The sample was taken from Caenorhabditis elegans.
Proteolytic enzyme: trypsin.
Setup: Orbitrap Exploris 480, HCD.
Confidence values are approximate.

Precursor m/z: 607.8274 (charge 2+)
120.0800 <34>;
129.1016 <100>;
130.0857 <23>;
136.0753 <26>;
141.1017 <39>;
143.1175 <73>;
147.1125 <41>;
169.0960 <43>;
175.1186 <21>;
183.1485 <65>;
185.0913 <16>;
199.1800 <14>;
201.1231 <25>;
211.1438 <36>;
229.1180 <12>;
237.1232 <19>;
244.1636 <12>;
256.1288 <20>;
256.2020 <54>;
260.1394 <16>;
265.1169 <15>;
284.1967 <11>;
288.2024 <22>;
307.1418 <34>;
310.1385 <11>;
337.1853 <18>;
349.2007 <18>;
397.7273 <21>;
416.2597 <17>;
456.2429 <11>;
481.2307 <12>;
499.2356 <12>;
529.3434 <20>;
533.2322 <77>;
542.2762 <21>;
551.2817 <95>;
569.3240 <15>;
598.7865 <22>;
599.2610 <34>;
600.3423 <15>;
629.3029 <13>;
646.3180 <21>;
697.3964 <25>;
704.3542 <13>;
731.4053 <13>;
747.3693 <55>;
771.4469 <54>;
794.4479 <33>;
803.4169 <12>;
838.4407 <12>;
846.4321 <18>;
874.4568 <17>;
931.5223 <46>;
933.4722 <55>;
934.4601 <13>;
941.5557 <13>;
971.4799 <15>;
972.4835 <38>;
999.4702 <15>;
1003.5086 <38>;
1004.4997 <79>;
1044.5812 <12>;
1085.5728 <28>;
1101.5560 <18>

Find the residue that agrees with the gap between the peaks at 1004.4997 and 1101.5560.
The gap equals 97.0563 and corresponds to proline (P), which has a residue mass of 97.0528.

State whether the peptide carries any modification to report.
Yes; carbamidomethylation on C10.

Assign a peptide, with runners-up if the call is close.
IPASVTLPEC[+57.0215]K
Match confidence: 99%

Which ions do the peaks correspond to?
y1 +K at 147.1125, y2 +C[+57.0215] at 307.1418, y4 +PE at 533.2322, y5 +L at 646.3180, y6 +T at 747.3693, y7 +V at 846.4321, y8 +S at 933.4722, y9 +A at 1004.4997, y10 +P at 1101.5560, y10++ at 551.2817, b2 +IP at 211.1438, b6 at 569.3240, y1-H2O at 129.1016, y1-NH3 at 130.0857, y5-NH3 at 629.3029, y10-H2O++ at 542.2762, a2 at 183.1485, int PAS at 256.1288, int PASVT at 456.2429

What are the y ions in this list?
y1, y2, y4, y5, y6, y7, y8, y9 and y10.

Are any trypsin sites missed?
None were missed.

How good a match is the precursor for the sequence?
theoretical_mz=607.8261; error=+2.1 ppm.

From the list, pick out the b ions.
b2 and b6.